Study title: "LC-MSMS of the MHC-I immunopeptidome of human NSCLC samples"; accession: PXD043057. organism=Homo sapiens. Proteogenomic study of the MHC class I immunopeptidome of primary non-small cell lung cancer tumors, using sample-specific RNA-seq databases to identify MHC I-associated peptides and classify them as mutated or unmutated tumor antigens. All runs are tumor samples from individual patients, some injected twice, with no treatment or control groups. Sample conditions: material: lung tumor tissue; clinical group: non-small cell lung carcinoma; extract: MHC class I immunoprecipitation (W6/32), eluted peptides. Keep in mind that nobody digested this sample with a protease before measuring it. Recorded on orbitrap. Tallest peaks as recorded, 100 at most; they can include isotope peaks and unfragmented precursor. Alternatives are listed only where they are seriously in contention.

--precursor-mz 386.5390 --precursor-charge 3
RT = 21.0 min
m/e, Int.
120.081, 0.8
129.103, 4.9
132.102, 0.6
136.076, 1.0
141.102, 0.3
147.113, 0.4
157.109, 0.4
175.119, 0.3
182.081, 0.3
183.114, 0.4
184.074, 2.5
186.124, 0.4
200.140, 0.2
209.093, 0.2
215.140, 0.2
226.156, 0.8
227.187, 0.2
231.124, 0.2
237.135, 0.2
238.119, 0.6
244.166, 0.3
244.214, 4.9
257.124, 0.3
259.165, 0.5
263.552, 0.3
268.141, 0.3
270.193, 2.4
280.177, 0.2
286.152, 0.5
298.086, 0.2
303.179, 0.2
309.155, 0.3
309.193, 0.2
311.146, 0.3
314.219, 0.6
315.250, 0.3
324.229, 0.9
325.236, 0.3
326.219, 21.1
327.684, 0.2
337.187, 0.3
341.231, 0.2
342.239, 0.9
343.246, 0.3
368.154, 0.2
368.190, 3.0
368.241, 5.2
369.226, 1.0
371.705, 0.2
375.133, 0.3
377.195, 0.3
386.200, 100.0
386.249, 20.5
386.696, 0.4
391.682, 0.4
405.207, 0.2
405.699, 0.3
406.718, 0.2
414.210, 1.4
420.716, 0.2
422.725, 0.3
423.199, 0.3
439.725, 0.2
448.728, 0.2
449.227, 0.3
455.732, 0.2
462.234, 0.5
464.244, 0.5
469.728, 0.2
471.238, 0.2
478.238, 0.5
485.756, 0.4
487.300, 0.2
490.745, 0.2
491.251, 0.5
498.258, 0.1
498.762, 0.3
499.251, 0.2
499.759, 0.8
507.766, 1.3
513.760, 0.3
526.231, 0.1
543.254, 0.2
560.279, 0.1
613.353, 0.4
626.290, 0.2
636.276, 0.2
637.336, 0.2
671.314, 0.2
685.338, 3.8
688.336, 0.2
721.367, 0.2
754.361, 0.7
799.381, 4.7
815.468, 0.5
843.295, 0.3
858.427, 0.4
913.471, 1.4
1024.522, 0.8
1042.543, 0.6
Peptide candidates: not identified